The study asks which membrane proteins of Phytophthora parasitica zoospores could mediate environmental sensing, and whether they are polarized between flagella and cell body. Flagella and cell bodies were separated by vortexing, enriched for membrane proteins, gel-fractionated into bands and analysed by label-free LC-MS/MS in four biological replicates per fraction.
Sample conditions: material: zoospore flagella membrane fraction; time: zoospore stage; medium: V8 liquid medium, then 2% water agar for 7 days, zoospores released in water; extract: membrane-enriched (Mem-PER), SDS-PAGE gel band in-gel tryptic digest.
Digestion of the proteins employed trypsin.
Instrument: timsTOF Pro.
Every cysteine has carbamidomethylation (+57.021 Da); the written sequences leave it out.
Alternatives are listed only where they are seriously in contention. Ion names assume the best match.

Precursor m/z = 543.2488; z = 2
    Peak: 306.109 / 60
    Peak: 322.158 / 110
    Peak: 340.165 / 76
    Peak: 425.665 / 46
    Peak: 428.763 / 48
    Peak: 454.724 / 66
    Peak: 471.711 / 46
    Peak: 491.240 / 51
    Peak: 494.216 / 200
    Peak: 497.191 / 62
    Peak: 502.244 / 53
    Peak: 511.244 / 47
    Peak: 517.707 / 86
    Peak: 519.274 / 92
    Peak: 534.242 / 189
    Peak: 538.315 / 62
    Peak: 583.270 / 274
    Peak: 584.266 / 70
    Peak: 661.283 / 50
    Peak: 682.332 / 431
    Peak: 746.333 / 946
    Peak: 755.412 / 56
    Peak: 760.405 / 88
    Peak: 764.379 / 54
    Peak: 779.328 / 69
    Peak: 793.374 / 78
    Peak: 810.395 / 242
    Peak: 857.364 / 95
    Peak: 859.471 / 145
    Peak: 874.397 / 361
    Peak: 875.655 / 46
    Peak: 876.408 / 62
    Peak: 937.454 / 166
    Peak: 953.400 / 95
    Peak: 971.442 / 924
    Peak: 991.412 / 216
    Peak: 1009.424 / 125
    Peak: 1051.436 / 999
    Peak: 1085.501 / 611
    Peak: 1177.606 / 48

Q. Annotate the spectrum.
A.
| m/z | ion |
|---|---|
| 322.16 | y2+ +M[Oxidation]R |
| 583.27 | y4+ +NF |
| 746.33 | y5+ +Y |
| 874.40 | y6+ +Q |
| 971.44 | y7+ +P |
| 340.17 | b3+ +NPQ |
| 519.27 | y4-CH4SO+ |
| 682.33 | y5-CH4SO+ |
| 810.40 | y6-CH4SO+ |
| 857.36 | y6-NH3+ |
| 534.24 | precursor-H2O++ |

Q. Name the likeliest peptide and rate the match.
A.
  NPQYNFM[Oxidation]R, probability 99%

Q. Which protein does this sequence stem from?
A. ATP-binding Cassette (ABC) Superfamily (AM587_10006933, A0A0W8CEX8), residues 1093 to 1100; the same sequence is also encoded elsewhere (other genes: 31).

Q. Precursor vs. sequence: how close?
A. Calculated m/z 543.2453 implies an error of +6.5 ppm.

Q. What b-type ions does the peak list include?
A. b3.

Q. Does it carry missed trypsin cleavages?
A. None.